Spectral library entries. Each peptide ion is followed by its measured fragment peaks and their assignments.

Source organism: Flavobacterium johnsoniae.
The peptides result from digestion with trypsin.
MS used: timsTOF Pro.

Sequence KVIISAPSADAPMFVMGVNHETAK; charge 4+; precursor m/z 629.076
376.167 : 5.7 "int. PMF"
475.240 : 5.6 "int. PMFV"
523.356 : 6.6 "b5-H2O"
541.363 : 5.6 "b5"
543.281 : 5.8 "y10++"
584.409 : 5.2
594.402 : 6.7 "b6-H2O"
612.407 : 57.8 "b6"
618.314 : 4.8
635.303 : 9.3
682.326 : 9.7 "y12++"
689.272 : 4.6
699.358 : 9.6
732.353 : 6.8
766.377 : 6.7 "y14++"
779.493 : 6.4
798.407 : 5.3 "y7"
824.896 : 5.0
855.435 : 17.1 "y8"
859.918 : 5.2
895.481 : 5.2
903.407 : 4.9
916.441 : 5.0
942.439 : 7.1 "y18-H2O++"
982.572 : 7.4 "b10"
986.473 : 27.8 "y9"
1054.602 : 5.5
1085.538 : 10.5 "y10"
1232.624 : 20.3 "y11"
1257.574 : 9.4
1314.592 : 4.7
1460.706 : 100.0 "y13"
1496.698 : 5.3
1531.727 : 7.0 "y14"
1541.700 : 5.6
1717.825 : 13.1 "y16"
1804.804 : 6.6 "y17"
1815.859 : 6.3
1900.856 : 20.8
1901.897 : 4.8 "y18"
ID confidence: almost certain, 99%